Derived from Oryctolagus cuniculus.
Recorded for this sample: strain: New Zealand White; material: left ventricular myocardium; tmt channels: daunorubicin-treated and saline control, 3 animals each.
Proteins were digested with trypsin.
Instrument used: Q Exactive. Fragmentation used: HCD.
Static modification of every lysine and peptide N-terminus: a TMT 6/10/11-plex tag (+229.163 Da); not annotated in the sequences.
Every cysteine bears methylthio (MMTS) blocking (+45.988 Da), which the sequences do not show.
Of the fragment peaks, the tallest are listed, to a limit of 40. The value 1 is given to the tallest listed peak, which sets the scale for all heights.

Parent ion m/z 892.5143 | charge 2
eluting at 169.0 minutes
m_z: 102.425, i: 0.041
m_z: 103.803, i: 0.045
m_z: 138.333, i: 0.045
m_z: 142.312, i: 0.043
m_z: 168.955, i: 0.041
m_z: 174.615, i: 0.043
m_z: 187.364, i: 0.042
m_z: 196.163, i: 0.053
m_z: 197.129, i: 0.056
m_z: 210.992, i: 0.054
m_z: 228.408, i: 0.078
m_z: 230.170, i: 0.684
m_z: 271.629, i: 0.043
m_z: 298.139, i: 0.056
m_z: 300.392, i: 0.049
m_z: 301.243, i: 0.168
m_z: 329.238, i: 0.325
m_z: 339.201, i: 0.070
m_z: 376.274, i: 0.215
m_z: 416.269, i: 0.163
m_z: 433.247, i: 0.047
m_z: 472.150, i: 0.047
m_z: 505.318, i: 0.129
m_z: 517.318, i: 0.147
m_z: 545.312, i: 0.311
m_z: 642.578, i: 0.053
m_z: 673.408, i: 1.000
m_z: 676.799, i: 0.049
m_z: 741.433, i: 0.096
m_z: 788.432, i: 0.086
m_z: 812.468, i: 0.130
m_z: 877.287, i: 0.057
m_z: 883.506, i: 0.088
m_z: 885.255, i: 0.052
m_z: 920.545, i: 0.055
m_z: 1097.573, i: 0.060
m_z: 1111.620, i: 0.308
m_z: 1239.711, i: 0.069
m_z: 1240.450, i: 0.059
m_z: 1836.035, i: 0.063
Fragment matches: y_1 +K = 376.274, y_2 +E = 505.318, y_4 +PA = 673.408, y_5 +D = 788.432, y_10 = 1239.711, b_1 +V = 329.238, b_2 +S = 416.269, b_3 +E = 545.312, b_5 +PV = 741.433, b_6 +A = 812.468, b_7 +A = 883.506, b_9 +LD = 1111.620, a_1 = 301.243, a_3 = 517.318, PV internal = 197.129, PAE internal = 298.139, PVAA internal = 339.201, whole tag = 230.170
Best match: VSEPVAALDPAEK - 0.99
Chemical formula: C74[13C]8H136N16[15N]2O25
Calculated mass: 1783.0133 Da
Precursor error: +0.4 ppm
Explained intensity: 79%
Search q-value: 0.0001
Organism: Oryctolagus cuniculus
Stretches of unproven order: P4-V5, P10-A11